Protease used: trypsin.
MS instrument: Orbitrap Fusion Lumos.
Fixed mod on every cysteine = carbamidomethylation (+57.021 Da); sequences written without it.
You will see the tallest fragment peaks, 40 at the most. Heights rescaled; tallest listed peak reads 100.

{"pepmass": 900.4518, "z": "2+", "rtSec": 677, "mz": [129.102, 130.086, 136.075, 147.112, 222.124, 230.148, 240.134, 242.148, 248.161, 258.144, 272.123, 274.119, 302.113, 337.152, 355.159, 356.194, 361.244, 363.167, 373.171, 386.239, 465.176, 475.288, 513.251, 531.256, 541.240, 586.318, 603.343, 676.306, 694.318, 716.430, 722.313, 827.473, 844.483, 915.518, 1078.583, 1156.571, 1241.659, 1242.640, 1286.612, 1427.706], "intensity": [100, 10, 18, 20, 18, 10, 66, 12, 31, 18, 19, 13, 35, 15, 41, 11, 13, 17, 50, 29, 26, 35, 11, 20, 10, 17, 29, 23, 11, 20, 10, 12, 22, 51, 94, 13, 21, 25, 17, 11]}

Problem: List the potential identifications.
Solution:
#1 EKDWYYAQLQNLTK - almost certain

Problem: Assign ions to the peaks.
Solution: 129.102 y1-H2O; 130.086 y1-NH3; 136.075 imm. Y; 147.112 y1; 230.148 a2; 240.134 b2-H2O; 242.148 internal QL; 248.161 y2; 258.144 b2; 274.119 internal DW-CO; 302.113 internal DW; 355.159 b3-H2O; 356.194 internal LQN; 361.244 y3; 363.167 internal YAQ; 373.171 b3; 465.176 internal DWY; 475.288 y4; 541.240 b4-H2O; 586.318 y5-NH3; 603.343 y5; 694.318 a5; 716.430 y6; 722.313 b5; 827.473 y7-NH3; 844.483 y7; 915.518 y8; 1078.583 y9; 1241.659 y10; 1427.706 y11

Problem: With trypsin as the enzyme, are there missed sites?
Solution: 1 altogether: after K2.